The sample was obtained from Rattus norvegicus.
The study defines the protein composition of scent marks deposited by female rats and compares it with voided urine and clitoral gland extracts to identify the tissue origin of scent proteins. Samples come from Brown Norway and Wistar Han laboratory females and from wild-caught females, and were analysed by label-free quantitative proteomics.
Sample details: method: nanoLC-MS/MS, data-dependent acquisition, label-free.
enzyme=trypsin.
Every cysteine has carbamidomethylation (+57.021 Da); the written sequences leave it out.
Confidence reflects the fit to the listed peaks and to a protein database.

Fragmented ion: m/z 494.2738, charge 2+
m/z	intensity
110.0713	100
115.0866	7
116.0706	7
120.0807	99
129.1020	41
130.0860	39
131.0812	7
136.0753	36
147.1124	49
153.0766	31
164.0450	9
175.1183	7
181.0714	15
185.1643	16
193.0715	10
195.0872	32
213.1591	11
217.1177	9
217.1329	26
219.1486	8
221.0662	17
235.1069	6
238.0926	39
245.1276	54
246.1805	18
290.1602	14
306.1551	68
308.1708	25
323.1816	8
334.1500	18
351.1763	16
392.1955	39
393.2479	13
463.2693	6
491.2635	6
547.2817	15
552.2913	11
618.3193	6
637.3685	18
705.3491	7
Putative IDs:
  (+43.01)-HGIPFFVK, 85%
Chemical formula: C49H70N12O10; Theoretical neutral mass: 986.5338 Da; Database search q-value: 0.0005; Order not fixed by the main ion series: P4-F5
Labelled peaks: immonium H at 110.0713; immonium F at 120.0807; y1-H2O at 129.1020; y1-NH3 at 130.0860; y1 at 147.1124; a1 at 153.0766; b1 at 181.0714; internal PF-CO at 217.1329; b2 at 238.0926; internal PF at 245.1276; y2 at 246.1805; a3 at 323.1816; b3 at 351.1763; internal PFF at 392.1955; y3 at 393.2479; internal PFFV at 491.2635; y5 at 637.3685